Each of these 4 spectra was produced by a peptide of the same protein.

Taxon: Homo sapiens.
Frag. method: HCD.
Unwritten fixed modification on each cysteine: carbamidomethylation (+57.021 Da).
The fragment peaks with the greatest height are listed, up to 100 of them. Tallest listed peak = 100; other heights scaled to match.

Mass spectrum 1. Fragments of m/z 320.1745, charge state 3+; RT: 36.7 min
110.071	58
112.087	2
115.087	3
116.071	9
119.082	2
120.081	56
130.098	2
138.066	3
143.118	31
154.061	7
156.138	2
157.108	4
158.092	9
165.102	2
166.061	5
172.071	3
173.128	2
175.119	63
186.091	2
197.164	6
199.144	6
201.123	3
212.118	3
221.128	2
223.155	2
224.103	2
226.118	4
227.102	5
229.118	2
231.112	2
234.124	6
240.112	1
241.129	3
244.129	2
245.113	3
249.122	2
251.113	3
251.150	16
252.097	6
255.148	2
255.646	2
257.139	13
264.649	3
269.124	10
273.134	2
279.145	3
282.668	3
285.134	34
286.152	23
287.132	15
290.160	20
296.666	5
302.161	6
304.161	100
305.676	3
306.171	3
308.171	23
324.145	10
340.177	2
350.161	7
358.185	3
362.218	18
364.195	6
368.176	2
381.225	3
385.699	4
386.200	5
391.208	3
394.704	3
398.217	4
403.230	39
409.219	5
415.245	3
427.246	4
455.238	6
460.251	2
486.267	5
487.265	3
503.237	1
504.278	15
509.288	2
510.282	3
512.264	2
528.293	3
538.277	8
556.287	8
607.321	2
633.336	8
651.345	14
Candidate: GIHFTVER (0.99)
Peak identities:
175.119 → y1
304.161 → y2
403.230 → y3
504.278 → y4
651.345 → y5
394.704 → y6++
308.171 → b3
455.238 → b4
556.287 → b5
157.108 → y1-H2O
158.092 → y1-NH3
286.152 → y2-H2O
287.132 → y2-NH3
386.200 → y3-NH3
486.267 → y4-H2O
244.129 → y4-NH3++
633.336 → y5-H2O
385.699 → y6-H2O++
290.160 → b3-H2O
538.277 → b5-H2O
143.118 → a2
427.246 → a4
528.293 → a5
173.128 → internal TV-CO
201.123 → internal TV
221.128 → internal FT-CO
223.155 → internal IH-CO
229.118 → internal VE
231.112 → internal FT-H2O
249.122 → internal FT
251.150 → internal IH
257.139 → internal HF-CO
285.134 → internal HF
398.217 → internal IHF
110.071 → Imm-H
112.087 → Imm-R-NH3
120.081 → Imm-F

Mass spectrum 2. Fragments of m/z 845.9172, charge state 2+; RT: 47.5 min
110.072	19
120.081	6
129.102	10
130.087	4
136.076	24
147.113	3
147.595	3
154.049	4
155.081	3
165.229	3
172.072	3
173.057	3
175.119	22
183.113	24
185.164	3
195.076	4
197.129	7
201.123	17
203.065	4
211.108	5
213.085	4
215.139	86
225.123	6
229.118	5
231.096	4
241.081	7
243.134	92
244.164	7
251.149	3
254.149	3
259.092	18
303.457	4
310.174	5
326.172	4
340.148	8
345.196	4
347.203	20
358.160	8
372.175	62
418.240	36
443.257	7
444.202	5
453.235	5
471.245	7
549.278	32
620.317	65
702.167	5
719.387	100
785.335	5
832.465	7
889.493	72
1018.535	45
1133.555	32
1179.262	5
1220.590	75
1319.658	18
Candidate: LEEVSDEGIVAMATAR (0.99)
Peak identities:
175.119 → y1
347.203 → y3
418.240 → y4
549.278 → y5
620.317 → y6
719.387 → y7
832.465 → y8
889.493 → y9
1018.535 → y10
1133.555 → y11
1220.590 → y12
1319.658 → y13
243.134 → b2
372.175 → b3
471.245 → b4
225.123 → b2-H2O
453.235 → b4-H2O
215.139 → a2
201.123 → internal EV-CO
203.065 → internal SD
211.108 → internal EV-H2O
229.118 → internal EV
231.096 → internal EE-CO
241.081 → internal EE-H2O
259.092 → internal EE
340.148 → internal EEV-H2O
358.160 → internal EEV

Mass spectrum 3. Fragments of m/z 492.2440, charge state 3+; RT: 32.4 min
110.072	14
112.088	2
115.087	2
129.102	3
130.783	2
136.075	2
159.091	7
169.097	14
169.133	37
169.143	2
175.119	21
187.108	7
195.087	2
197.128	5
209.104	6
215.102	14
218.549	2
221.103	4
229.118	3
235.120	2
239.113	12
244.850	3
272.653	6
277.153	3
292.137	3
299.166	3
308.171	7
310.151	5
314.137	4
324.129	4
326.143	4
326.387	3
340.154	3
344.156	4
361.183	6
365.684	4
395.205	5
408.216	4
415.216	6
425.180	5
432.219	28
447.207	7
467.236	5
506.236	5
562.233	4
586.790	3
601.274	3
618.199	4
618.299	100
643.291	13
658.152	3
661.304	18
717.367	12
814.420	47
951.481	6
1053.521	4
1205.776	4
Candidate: VDAHTHPVWAGER (0.99)
Peak identities:
175.119 → y1
361.183 → y3
432.219 → y4
618.299 → y5
717.367 → y6
814.420 → y7
951.481 → y8
215.102 → b2
661.304 → b6
344.156 → y3-NH3
601.274 → y5-NH3
467.236 → y8-H2O++
506.236 → b5-H2O
643.291 → b6-H2O
187.108 → a2
169.133 → internal PV-CO
197.128 → internal PV
209.104 → internal AH
221.103 → internal HT-H2O
235.120 → internal HP
239.113 → internal HT
310.151 → internal AHT
324.129 → internal DAH
425.180 → internal DAHT
447.207 → internal AHTH
110.072 → Imm-H
112.088 → Imm-R-NH3
159.091 → Imm-W

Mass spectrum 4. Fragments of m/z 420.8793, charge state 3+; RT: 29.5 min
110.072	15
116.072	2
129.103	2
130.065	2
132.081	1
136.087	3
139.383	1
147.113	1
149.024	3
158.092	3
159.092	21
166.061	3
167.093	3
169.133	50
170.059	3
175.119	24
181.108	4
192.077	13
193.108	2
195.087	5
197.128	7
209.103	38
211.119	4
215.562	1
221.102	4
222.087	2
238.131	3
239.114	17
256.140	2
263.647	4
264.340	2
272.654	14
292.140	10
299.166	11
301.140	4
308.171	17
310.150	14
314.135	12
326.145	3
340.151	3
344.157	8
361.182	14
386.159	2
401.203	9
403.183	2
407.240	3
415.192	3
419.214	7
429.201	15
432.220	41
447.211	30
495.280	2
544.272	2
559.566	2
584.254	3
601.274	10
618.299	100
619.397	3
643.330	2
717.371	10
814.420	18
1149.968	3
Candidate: AHTHPVWAGER (0.99)
Peak identities:
175.119 → y1
361.182 → y3
432.220 → y4
618.299 → y5
717.371 → y6
814.420 → y7
209.103 → b2
310.150 → b3
447.211 → b4
643.330 → b6
158.092 → y1-NH3
344.157 → y3-NH3
415.192 → y4-NH3
601.274 → y5-NH3
301.140 → y5-NH3++
292.140 → b3-H2O
429.201 → b4-H2O
181.108 → a2
419.214 → a4
169.133 → internal PV-CO
197.128 → internal PV
211.119 → internal HT-CO
221.102 → internal HT-H2O
239.114 → internal HT
110.072 → Imm-H
159.092 → Imm-W

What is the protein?
Probable imidazolonepropionase (AMDHD1, Q96NU7).

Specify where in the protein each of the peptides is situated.
VDAHTHPVWAGER (84-96), AHTHPVWAGER (86-96), GIHFTVER (118-125), LEEVSDEGIVAMATAR (284-299).

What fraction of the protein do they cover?
Coverage 9% (37/426 residues).